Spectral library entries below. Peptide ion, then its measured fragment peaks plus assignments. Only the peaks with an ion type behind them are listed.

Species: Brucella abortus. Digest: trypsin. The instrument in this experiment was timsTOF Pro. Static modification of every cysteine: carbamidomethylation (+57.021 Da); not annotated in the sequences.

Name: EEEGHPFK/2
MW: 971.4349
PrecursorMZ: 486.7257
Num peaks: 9
294.180 14 y2
391.238 100 y3
477.719 18 p-H2O^2
564.205 32 b5-H2O
582.216 17 b5
585.317 46 y5
661.260 20 b6-H2O
714.358 77 y6
825.390 10 y7-H2O
Conf.: fairly high

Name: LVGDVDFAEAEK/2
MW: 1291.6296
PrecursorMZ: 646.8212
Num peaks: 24
213.161 2 b2
272.123 7 internal VGD
330.129 5 internal DVD
347.194 4 y3
357.215 2 a4
385.203 7 b4
387.154 2 internal GDVD
458.219 2 y4-H2O
476.232 8 y4
512.236 2 y9^2
531.749 4 y10-H2O^2
547.272 7 y5
571.306 2 a6
599.304 5 b6
637.815 3 p-H2O^2
638.321 5 p-NH3^2
676.331 3 y6-H2O
694.347 14 y6
746.365 3 b7
809.368 27 y7
908.442 20 y8
1023.460 9 y9
1080.484 100 y10
1179.557 17 y11
Conf.: high

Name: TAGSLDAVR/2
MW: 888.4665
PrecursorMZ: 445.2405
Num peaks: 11
274.186 6 y2
317.144 5 b4
321.680 9 y6-H2O^2
345.224 30 y3
373.174 5 internal GSLD
460.252 21 y4
573.335 20 y5
660.371 28 y6
699.375 10 y7-H2O
717.392 100 y7
788.424 36 y8
Conf.: high